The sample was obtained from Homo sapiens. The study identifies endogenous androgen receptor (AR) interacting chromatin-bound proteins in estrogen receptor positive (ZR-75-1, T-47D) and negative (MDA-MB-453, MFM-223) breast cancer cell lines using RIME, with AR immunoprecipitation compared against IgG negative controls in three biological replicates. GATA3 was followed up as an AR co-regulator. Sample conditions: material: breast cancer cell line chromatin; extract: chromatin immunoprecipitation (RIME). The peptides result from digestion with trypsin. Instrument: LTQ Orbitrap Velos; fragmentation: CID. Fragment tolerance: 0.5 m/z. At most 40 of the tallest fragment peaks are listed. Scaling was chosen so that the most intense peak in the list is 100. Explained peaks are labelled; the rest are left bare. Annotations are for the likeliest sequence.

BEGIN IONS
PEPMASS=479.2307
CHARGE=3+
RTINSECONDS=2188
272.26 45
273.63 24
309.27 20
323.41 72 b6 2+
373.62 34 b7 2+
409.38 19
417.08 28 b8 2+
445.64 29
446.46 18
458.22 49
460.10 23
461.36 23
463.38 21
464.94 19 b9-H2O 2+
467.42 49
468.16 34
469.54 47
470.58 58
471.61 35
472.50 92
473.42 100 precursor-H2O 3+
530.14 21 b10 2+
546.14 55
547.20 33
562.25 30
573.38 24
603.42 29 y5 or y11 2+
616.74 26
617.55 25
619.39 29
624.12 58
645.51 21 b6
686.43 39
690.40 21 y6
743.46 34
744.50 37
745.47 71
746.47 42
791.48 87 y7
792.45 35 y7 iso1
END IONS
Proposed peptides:
1) DDGSNRTSLIDSR	high
PTMs: none | Molecular formula: C55H94N20O25 | Explained intensity: 30% | Backbone bonds with an ion: 4 of 12 | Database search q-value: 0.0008 | Neutral mass: 1434.670 Da